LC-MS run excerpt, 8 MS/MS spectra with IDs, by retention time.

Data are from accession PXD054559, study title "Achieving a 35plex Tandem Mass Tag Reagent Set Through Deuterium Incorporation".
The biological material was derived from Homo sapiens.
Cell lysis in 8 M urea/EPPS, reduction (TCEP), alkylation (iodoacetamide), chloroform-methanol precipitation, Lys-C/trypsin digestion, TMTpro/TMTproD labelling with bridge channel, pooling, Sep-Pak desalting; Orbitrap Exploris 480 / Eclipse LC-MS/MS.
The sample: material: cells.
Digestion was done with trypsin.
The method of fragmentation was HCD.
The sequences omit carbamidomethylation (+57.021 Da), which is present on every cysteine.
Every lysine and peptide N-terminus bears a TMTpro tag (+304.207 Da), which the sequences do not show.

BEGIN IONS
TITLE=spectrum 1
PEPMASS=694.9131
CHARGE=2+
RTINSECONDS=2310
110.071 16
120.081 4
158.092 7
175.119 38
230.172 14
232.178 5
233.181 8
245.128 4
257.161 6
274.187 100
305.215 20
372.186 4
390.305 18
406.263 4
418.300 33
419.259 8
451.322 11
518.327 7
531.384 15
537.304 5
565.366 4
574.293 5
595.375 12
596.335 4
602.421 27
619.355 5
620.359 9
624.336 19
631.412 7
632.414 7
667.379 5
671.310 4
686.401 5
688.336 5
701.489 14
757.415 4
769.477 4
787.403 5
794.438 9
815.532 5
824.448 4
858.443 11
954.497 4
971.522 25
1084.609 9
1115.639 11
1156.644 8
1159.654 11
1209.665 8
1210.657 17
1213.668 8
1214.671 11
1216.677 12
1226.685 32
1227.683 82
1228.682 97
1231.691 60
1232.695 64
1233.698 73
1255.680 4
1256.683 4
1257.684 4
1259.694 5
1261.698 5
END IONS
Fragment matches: y1-NH3+ 158.092, y1+ 175.119, y2-NH3+ 257.161, y2+ 274.187, tag ion 305.215, y3-NH3+ 372.186, a1+ 390.305, b1+ 418.300, b2+ 531.384, y5+ 574.293, b3+ 602.421, y6-NH3+ 671.310, precursor-NH3++ 686.401, y6+ 688.336, b4+ 701.489, y7+ 787.403, b5+ 815.532, y8+ 858.443, y9-NH3+ 954.497, y9+ 971.522, b8+ 1115.639
Matches: {"ILAVNGQDVR": "high"}
Calculated monoisotopic mass: 1387.8108 Da
Precursor mass error: +0.6 ppm
Matched intensity: 34%
Cleavages seen: 7 of 9
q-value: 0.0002
Observed mass: 1387.812 Da

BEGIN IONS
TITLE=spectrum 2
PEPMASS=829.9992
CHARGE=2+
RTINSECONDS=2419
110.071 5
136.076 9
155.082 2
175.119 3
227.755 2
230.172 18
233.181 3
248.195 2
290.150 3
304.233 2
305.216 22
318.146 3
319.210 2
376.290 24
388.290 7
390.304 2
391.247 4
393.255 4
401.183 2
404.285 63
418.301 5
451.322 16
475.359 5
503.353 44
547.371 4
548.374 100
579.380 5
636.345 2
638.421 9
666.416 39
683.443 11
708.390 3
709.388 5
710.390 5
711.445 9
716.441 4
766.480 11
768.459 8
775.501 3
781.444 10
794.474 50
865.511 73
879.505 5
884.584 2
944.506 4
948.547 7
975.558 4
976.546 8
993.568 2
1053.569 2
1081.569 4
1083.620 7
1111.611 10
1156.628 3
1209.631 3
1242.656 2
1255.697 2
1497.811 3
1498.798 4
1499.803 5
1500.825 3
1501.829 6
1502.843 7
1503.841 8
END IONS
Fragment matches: imm. Y 136.076, PG internal 155.082, tag ion 305.216, PGY internal 318.146, a1+ 376.290, b1+ 404.285, y1+ 451.322, a2+ 475.359, b2+ 503.353, y2+ 548.374, a3+ 638.421, b3+ 666.416, y3+ 711.445, a4+ 766.480, y4+ 768.459, b4+ 794.474, y5+ 865.511, b6+ 948.547, y6-NH3+ 976.546, y6+ 993.568, a7+ 1083.620, b7+ 1111.611, y7+ 1156.628, y8+ 1255.697
Matches: {"VVYQPGYPK": "fairly high"}
Calculated monoisotopic mass: 1657.9689 Da
Precursor mass error: +9.0 ppm
Matched intensity: 75%
Cleavages seen: 8 of 8
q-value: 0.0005
Observed mass: 1657.984 Da

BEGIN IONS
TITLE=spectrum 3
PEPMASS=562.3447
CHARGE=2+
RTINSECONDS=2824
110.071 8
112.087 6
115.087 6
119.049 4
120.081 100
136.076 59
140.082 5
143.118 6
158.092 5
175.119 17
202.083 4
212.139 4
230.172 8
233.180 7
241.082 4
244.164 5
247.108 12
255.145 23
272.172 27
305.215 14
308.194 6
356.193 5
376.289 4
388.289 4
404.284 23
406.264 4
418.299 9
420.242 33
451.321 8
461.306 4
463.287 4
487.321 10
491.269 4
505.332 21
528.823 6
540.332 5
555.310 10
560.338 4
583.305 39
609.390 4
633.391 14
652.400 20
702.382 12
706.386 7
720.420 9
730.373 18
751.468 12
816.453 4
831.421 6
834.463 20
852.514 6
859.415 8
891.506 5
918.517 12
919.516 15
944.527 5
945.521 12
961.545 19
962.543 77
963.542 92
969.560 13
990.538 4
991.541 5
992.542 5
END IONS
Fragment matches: imm. R-NH3 112.087, imm. F 120.081, y1-NH3+ 158.092, y1+ 175.119, y2-NH3+ 255.145, y2+ 272.172, tag ion 305.215, y3-NH3+ 356.193, b1+ 418.299, b2-H2O+ 487.321, b2+ 505.332, b3+ 652.400, y6+ 706.386, b4+ 751.468, b5+ 852.514
Matches: {"LSFVTPR": "high"}
Calculated monoisotopic mass: 1122.6722 Da
Precursor mass error: +2.4 ppm
Matched intensity: 30%
Cleavages seen: 6 of 6
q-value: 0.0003
Observed mass: 1122.675 Da

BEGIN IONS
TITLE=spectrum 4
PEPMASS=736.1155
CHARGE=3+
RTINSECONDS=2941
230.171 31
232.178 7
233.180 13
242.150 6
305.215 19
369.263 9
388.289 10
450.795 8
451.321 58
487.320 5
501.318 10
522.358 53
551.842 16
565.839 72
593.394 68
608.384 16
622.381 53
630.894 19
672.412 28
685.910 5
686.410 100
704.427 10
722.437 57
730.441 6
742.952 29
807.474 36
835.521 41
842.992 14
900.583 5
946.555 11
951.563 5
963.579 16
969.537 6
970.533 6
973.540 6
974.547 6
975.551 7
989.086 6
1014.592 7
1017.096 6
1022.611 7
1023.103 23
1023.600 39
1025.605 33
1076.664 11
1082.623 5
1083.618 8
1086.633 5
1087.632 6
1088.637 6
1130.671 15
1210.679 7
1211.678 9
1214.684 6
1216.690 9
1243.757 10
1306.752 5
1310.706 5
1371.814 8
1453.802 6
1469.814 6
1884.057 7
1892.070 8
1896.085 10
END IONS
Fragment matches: LQ internal 242.150, tag ion 305.215, b1++ 369.263, b2++ 450.795, y1+ 451.321, b3++ 501.318, y2+ 522.358, b4++ 565.839, y3+ 593.394, b5++ 622.381, b6++ 686.410, y4-H2O+ 704.427, y4+ 722.437, precursor-NH3+++ 730.441, b7++ 742.952, b8++ 807.474, y5+ 835.521, b9++ 842.992, b2+ 900.583, y6-NH3+ 946.555, y6+ 963.579, y7+ 1076.664, b4+ 1130.671, b5+ 1243.757, y9+ 1306.752, b6+ 1371.814, y10+ 1469.814
Matches: {"KYTELQLEAAK": "high"}
Calculated monoisotopic mass: 2205.3191 Da
Precursor mass error: +2.5 ppm
Matched intensity: 65%
Cleavages seen: 10 of 10
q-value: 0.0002
Observed mass: 2205.325 Da

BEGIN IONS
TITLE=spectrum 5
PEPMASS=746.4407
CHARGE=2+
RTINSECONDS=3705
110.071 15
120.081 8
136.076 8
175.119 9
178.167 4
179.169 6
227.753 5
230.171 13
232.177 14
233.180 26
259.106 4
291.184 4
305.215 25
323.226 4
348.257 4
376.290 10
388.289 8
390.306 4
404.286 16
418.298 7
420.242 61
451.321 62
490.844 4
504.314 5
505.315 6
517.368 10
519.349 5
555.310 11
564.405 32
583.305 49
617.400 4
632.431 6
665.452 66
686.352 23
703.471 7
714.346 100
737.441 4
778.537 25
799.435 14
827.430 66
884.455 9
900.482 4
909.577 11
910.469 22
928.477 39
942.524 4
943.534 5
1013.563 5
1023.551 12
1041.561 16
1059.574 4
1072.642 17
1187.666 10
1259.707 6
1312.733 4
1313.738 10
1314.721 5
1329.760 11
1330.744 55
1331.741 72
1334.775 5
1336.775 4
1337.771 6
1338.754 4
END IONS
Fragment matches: imm. Y 136.076, tag ion 305.215, b1+ 420.242, y1+ 451.321, a2+ 555.310, y2+ 564.405, b2+ 583.305, y3+ 665.452, a3+ 686.352, b3+ 714.346, precursor-H2O++ 737.441, y4+ 778.537, a4+ 799.435, b4+ 827.430, a5+ 900.482, y5+ 909.577, b5-H2O+ 910.469, b5+ 928.477, a6+ 1013.563, b6-H2O+ 1023.551, b6+ 1041.561, y6+ 1072.642
Matches: {"DYMITLK": "high"}
Calculated monoisotopic mass: 1490.8664 Da
Precursor mass error: +0.3 ppm
Matched intensity: 61%
Cleavages seen: 6 of 6
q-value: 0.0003
Observed mass: 1490.867 Da

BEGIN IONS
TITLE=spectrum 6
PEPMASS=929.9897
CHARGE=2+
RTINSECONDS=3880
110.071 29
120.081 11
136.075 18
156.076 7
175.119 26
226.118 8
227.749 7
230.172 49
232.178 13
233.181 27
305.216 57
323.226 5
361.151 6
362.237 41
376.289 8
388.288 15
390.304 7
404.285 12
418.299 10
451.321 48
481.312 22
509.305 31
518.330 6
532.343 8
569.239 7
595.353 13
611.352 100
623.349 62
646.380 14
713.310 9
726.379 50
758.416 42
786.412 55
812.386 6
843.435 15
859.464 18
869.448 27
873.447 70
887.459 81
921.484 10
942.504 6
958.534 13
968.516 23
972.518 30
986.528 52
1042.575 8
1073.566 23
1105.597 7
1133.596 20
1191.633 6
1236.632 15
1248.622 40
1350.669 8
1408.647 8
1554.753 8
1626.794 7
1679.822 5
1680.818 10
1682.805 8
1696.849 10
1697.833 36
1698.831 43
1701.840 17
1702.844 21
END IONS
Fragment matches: imm. F 120.081, imm. Y 136.075, tag ion 305.216, b1+ 362.237, y1+ 451.321, a2+ 481.312, b2+ 509.305, a3+ 595.353, y2+ 611.352, b3+ 623.349, y3+ 726.379, a4+ 758.416, b4+ 786.412, a5+ 859.464, b5-H2O+ 869.448, y4+ 873.447, b5+ 887.459, a6+ 958.534, b6-H2O+ 968.516, y5+ 972.518, b6+ 986.528, y6+ 1073.566, a7+ 1105.597, b7+ 1133.596, y7+ 1236.632, b8+ 1248.622, y8+ 1350.669, b9+ 1408.647
Matches: {"GFNYTVFDCK": "high"}
Calculated monoisotopic mass: 1857.9581 Da
Precursor mass error: +3.7 ppm
Matched intensity: 67%
Cleavages seen: 9 of 9
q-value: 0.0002
Observed mass: 1857.965 Da

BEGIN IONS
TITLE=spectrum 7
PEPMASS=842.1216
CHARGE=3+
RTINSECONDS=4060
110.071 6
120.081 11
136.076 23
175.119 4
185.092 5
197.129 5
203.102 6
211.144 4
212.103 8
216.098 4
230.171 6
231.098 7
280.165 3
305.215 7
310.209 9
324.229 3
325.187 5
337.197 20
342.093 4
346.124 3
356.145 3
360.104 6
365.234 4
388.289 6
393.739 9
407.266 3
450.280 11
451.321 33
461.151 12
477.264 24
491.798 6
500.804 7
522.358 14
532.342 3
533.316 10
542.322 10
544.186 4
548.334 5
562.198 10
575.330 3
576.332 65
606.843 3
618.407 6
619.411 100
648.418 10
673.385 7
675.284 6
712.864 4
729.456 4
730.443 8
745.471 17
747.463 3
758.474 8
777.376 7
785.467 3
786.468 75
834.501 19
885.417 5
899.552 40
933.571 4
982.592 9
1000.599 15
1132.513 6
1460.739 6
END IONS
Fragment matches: TT-H2O internal 185.092, VP internal 197.129, TT internal 203.102, PI internal 211.144, SQ internal 216.098, TE internal 231.098, tag ion 305.215, y3++ 310.209, PIL internal 324.229, EDD-H2O internal 342.093, TED internal 346.124, EDD internal 360.104, y1+ 451.321, TEDD internal 461.151, b2+ 477.264, y2+ 522.358, a3+ 548.334, b3+ 576.332, y3+ 619.411, b4+ 673.385, y4-H2O+ 729.456, y4-NH3+ 730.443, y4+ 747.463, a5+ 758.474, b5+ 786.468, y5+ 834.501, b6+ 899.552, y6+ 933.571, b7-H2O+ 982.592, b7+ 1000.599, b11+ 1460.739
Matches: {"GDVPILTTEDDMVSQPAK": "high"}
Calculated monoisotopic mass: 2523.3388 Da
Precursor mass error: +1.7 ppm
Matched intensity: 68%
Cleavages seen: 13 of 17
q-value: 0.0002
Observed mass: 2523.343 Da

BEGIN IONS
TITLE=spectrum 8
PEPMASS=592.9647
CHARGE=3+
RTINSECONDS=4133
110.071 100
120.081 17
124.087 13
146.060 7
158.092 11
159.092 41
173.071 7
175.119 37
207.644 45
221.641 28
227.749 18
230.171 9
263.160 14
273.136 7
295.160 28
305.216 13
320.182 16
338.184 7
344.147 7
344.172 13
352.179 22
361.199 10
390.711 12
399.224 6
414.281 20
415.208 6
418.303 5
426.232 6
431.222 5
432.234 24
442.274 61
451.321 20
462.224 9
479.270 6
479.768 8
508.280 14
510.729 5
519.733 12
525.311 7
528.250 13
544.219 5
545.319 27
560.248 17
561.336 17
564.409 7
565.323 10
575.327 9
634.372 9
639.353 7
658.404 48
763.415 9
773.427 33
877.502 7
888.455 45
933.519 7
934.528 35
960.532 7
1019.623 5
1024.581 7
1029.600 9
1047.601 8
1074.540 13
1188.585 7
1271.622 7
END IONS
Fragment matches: imm. H 110.071, y1-NH3+ 158.092, imm. W 159.092, y1+ 175.119, b1++ 221.641, b2++ 295.160, tag ion 305.216, DDL internal 344.147, y2-NH3+ 344.172, b3++ 352.179, y2+ 361.199, a1+ 414.281, y3-NH3+ 415.208, y3+ 432.234, b1+ 442.274, b2-CH4SO+ 525.311, y4+ 545.319, b6++ 560.248, b3-CH4SO+ 639.353, y5+ 658.404, y6+ 773.427, y7+ 888.455, y8+ 1074.540, y9+ 1188.585, y10-CH4SO+ 1271.622
Matches: {"HM(ox)NWDDLLAWR": "high"}
Calculated monoisotopic mass: 1775.8738 Da
Precursor mass error: -0.9 ppm
Matched intensity: 59%
Cleavages seen: 10 of 10
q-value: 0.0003
Observed mass: 1775.872 Da